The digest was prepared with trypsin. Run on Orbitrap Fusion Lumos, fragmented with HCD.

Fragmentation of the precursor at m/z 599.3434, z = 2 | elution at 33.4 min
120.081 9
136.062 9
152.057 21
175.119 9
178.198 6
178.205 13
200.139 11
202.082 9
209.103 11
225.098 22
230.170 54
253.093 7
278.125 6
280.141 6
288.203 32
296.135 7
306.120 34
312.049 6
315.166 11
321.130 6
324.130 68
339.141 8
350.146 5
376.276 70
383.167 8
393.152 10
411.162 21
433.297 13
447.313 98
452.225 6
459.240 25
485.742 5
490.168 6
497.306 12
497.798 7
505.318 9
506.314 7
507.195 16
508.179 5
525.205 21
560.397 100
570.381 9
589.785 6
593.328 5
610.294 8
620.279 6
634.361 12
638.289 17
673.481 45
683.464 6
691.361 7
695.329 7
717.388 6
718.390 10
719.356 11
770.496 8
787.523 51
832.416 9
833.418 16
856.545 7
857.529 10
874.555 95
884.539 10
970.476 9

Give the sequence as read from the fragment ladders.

Since the precursor at m/z 599.3434 has charge 2+, its neutral mass is 1196.672 Da.

Take water plus a proton (19.018) as the start and read the y series from the C-terminus:
y1 376.276: +357.258 = K(+229.16)
y2 447.313: +71.037 = A
y3 560.397: +113.084 = L/I
y4 673.481: +113.084 = L/I
y5 787.523: +114.042 = N
y6 874.555: +87.032 = S
Gap from the last y ion to MH+: 323.12 = possibly H + W

Reading from the N-terminal end, the b series starts at a proton (1.007):
b ion 324.130: +323.123 = possibly H + W
b ion 411.162: +87.032 = S
b ion 525.205: +114.043 = N
b ion 638.289: +113.084 = L/I
Whole peptide (MH+, less water) minus the last b ion: 541.38 = an unassigned stretch

Result: [323.123 Da]SNLLAK[TMT6plex], incomplete where a mass is shown. Leu and Ile weigh the same, so both are written L.

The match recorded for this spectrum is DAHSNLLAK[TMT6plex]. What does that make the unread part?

323.123 Da is DAH, whose residues add up to 323.123.
Its calculated mass is 1196.672 Da, and the precursor gives 1196.672.

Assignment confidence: 99%
Peak labels:
int(SN)	202.082
int(AH)	209.103
int(HS)	225.098
whole tag	230.170
a3	296.135
b3-H2O	306.120
int(SNL)	315.166
int(HSN-H2O)	321.130
b3	324.130
int(HSN)	339.141
y1	376.276
a4	383.167
b4-H2O	393.152
b4	411.162
y2	447.313
int(HSNL)	452.225
y7-H2O++	497.306
y7-NH3++	497.798
y7++	506.314
b5-H2O	507.195
b5-NH3	508.179
b5	525.205
y3	560.397
a6	610.294
b6-H2O	620.279
b6	638.289
y4	673.481
y5-NH3	770.496
y5	787.523
y6-H2O	856.545
y6-NH3	857.529
y6	874.555